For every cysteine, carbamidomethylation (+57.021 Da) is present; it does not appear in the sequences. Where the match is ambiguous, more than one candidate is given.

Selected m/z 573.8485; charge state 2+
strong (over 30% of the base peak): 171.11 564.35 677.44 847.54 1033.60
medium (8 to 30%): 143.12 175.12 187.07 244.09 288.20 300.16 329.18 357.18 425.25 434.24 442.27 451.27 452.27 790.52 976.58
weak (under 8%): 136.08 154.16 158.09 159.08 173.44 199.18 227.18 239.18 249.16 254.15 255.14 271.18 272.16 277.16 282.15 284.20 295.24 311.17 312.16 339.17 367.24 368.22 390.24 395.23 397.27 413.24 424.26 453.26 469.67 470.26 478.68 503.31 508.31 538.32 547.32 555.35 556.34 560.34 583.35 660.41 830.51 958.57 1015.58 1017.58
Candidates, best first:
1. LGEGIILYLR, probability 99%
Modified residues: none; Monoisotopic mass: 1145.6808 Da; Precursor error: +1.4 ppm; Bond coverage: 9 of 9; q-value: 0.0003; Protein match: Riboflavin biosynthesis protein RibBA (ribA, D5RAX5); Protein positions: 283-292; Organism: Fusobacterium nucleatum
Peak assignments: 136.08: imm. Y; 143.12: a2; 158.09: y1-NH3; 159.08: GE-CO internal; 171.11: b2; 175.12: y1; 187.07: GE internal; 199.18: II-CO internal; 227.18: II internal; 244.09: GEG internal; 249.16: LY-CO internal; 271.18: y2-NH3; 272.16: a3; 277.16: LY internal; 282.15: b3-H2O; 284.20: GII internal; 288.20: y2; 300.16: b3; 329.18: a4; 339.17: b4-H2O; 357.18: b4; 390.24: ILY internal; 413.24: EGII internal; 434.24: y3-NH3; 442.27: a5; 451.27: y3; 470.26: b5; 508.31: y9-H2O++; 547.32: y4-NH3; 555.35: a6; 564.35: y4; 583.35: b6; 660.41: y5-NH3; 677.44: y5; 790.52: y6; 830.51: y7-NH3; 847.54: y7; 958.57: y8-H2O; 976.58: y8; 1033.60: y9

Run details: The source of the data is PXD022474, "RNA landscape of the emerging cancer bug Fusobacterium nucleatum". Material from Fusobacterium nucleatum subsp. nucleatum ATCC 23726 was analysed. Sample conditions: strain: ATCC 23726. Proteolysis: trypsin. Fragmentation: HCD; instrument: Orbitrap Fusion.